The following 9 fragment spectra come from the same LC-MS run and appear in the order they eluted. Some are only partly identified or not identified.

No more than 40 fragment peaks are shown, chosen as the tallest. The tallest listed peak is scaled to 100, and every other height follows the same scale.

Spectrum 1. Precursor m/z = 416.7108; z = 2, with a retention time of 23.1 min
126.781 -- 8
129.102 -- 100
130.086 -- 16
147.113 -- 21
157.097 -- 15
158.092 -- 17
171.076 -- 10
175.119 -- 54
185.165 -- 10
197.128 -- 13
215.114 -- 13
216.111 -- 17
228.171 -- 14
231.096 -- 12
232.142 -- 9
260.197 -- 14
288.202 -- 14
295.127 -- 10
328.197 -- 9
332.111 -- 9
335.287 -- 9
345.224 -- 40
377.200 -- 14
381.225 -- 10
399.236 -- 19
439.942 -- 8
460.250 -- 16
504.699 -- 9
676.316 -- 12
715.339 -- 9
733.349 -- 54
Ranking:
* VGSEDLGR, probability 99%
Fragment ions: a2 = 129.10, b2 = 157.10, y1-NH3 = 158.09, y1 = 175.12, y2-NH3 = 215.11, y2 = 232.14, y3-NH3 = 328.20, internal-SED = 332.11, y3 = 345.22, y4 = 460.25, y6 = 676.32, y7-H2O = 715.34, y7 = 733.35

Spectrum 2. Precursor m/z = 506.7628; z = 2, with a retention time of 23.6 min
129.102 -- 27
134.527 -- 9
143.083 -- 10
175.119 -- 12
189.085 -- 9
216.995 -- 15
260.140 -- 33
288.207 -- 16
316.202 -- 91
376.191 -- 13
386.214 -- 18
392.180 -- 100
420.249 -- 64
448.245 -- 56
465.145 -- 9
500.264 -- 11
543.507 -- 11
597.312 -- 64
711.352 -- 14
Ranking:
* STLNPNGPGR, probability 99%
Fragment ions: y1 = 175.12, b2 = 189.09, y4 = 386.21, y5 = 500.26, y6 = 597.31, y7 = 711.35

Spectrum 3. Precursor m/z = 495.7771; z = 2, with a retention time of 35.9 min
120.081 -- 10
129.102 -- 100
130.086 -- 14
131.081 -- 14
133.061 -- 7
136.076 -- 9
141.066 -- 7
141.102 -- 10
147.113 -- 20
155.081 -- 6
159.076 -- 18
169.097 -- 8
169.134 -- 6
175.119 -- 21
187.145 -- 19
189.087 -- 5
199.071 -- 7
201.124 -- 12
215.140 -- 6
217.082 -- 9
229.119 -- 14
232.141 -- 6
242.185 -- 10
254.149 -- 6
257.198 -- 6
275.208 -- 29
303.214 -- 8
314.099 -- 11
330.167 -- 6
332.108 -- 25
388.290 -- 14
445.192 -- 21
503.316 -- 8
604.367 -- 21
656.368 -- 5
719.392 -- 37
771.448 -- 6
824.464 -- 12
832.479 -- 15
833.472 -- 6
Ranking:
* GTLDTDIKK, probability 99%
Fragment ions: y1-H2O = 129.10, y1-NH3 = 130.09, a2 = 131.08, b2-H2O = 141.07, y1 = 147.11, b2 = 159.08, b3-H2O = 254.15, y2-H2O = 257.20, y2 = 275.21, internal-DTD-H2O = 314.10, internal-TLD = 330.17, internal-DTD = 332.11, y3 = 388.29, internal-LDTD = 445.19, y4 = 503.32, y5 = 604.37, y6 = 719.39, y7 = 832.48

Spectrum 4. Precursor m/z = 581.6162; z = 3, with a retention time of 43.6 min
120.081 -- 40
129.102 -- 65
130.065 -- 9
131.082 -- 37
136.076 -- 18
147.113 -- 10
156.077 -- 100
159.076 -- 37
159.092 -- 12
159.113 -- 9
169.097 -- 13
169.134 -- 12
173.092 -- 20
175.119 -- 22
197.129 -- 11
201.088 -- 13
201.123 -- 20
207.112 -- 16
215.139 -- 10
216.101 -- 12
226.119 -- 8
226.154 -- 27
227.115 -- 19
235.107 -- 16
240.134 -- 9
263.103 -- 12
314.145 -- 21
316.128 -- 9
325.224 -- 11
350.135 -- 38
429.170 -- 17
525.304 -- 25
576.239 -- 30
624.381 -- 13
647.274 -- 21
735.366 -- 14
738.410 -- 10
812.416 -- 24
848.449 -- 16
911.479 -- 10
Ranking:
* SAEPKVAEVNAAFDSAH, probability 99%
Fragment ions: immonium F = 120.08, a2 = 131.08, y1 = 156.08, b2 = 159.08, internal-AE-CO = 173.09, internal-AE = 201.09, internal-PK = 226.15, y2 = 227.12, internal-FD-CO = 235.11, internal-FD = 263.10, y3 = 314.15, internal-PKV = 325.22, internal-FDS = 350.14, y4 = 429.17, internal-PKVAE = 525.30, y5 = 576.24, y6 = 647.27, b8 = 812.42, b9 = 911.48

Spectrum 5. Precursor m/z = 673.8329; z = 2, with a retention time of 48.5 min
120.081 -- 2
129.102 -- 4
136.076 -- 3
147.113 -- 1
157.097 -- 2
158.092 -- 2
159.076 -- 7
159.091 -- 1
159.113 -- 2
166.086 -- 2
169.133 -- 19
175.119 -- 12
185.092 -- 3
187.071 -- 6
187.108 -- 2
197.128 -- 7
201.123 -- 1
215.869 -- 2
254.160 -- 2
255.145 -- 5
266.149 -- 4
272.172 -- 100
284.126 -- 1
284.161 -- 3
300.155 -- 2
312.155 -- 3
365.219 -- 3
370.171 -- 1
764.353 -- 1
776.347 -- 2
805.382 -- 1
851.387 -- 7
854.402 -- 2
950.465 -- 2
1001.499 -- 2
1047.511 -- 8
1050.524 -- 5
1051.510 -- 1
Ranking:
* DAIPVSVS(fo)YDPR, probability 80%
* DAIPVS(fo)VSYDPR, probability 5%
* other, probability 15%
Fragment ions, assuming the first: immonium Y = 136.08, y1-NH3 = 158.09, a2 = 159.08, internal-VS-CO = 159.11, internal-PV-CO = 169.13, y1 = 175.12, b2 = 187.07, internal-VS = 187.11, internal-PV = 197.13, y2-H2O = 254.16, y2-NH3 = 255.15, internal-PVS-H2O = 266.15, y2 = 272.17, internal-PVS = 284.16, b3 = 300.16, y3-NH3 = 370.17, y6 = 764.35, y7 = 851.39, y8 = 950.47, y9 = 1047.51

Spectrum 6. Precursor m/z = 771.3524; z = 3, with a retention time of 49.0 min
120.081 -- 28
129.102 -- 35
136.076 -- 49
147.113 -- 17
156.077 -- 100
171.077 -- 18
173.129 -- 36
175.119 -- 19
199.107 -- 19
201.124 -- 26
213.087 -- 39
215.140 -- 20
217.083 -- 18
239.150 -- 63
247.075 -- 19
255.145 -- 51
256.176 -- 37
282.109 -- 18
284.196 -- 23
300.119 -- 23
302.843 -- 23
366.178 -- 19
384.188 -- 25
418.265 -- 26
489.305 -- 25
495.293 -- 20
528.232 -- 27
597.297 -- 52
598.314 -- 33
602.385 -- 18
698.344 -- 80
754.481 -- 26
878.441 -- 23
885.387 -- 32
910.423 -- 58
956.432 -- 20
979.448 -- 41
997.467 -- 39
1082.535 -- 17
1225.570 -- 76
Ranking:
* VRPEDTPDSLDMADGDTLEVH, probability 99%
Fragment ions: y1 = 156.08, internal-SL-CO = 173.13, internal-TP = 199.11, internal-SL = 201.12, internal-PD = 213.09, internal-TL = 215.14, internal-DT = 217.08, b2-NH3 = 239.15, internal-DM = 247.08, y2 = 255.15, b2 = 256.18, internal-PDS-H2O = 282.11, internal-PDS = 300.12, y3-H2O = 366.18, y3 = 384.19, internal-PDSLD = 528.23, b5 = 597.30, y5 = 598.31, b6 = 698.34, y8 = 885.39, b8 = 910.42, y9 = 956.43, b9-H2O = 979.45, b9 = 997.47, b11 = 1225.57

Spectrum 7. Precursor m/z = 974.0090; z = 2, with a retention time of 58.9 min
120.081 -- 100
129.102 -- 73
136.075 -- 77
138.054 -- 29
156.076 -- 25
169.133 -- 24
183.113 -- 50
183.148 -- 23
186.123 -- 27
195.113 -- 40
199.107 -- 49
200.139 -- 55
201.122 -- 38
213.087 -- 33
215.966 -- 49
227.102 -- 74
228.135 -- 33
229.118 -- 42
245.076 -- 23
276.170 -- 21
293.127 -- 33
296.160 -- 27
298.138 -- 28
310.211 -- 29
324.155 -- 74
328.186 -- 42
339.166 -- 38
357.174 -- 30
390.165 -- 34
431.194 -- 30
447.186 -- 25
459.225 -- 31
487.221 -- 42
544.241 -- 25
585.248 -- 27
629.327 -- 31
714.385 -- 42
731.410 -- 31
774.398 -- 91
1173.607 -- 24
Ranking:
* QVEFKVVEVDPPEYGIV, probability 60%
* other, probability 40%
Fragment ions: immonium F = 120.08, immonium Y = 136.08, a2 = 200.14, b2 = 228.14, internal-PPE = 324.16, internal-VVE = 328.19, b3-H2O = 339.17, b3 = 357.17, internal-PEY = 390.17, internal-PEYG = 447.19, b6 = 731.41, y7 = 774.40, b10 = 1173.61

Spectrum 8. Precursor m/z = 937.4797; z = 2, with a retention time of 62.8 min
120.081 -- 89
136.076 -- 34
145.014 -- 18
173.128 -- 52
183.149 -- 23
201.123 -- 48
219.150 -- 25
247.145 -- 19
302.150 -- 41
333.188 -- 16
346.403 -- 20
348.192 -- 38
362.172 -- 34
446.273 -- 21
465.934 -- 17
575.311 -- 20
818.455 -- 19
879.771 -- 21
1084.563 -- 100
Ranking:
* SIFVDLDPSPIDEIRTG, probability 90%
Fragment ions: immonium F = 120.08, a2 = 173.13, b2 = 201.12, internal-FV-CO = 219.15, internal-FV = 247.15, y3 = 333.19, b3 = 348.19, internal-FVD = 362.17, y4 = 446.27, y5 = 575.31, y10 = 1084.56

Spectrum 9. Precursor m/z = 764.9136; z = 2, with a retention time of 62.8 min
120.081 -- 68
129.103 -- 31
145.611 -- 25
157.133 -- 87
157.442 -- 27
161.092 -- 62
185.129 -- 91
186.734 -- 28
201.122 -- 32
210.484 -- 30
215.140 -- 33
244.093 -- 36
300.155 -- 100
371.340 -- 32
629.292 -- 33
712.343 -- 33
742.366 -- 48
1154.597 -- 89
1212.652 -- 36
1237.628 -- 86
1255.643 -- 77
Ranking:
* LADLLERDLDTIAA, probability 80%
* other, probability 20%
Fragment ions: a2 = 157.13, y2 = 161.09, b2 = 185.13, internal-TI = 215.14, b3 = 300.16, b10 = 1154.60, y11-NH3 = 1212.65, b11-H2O = 1237.63, b11 = 1255.64

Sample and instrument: Trypsin shaving of the conidial surface of four Aspergillus species (A. fumigatus, A. fischeri, A. oerlinghausenensis, A. lentulus) in resting and swollen (4 h germinated) conidia. The aim is to find surface proteins unique to A. fumigatus. Three biological replicates per species. The sample: material: conidial surface peptides (trypsin shaving); medium: potato dextrose agar. The digest was prepared with trypsin. These spectra were measured on Q Exactive HF.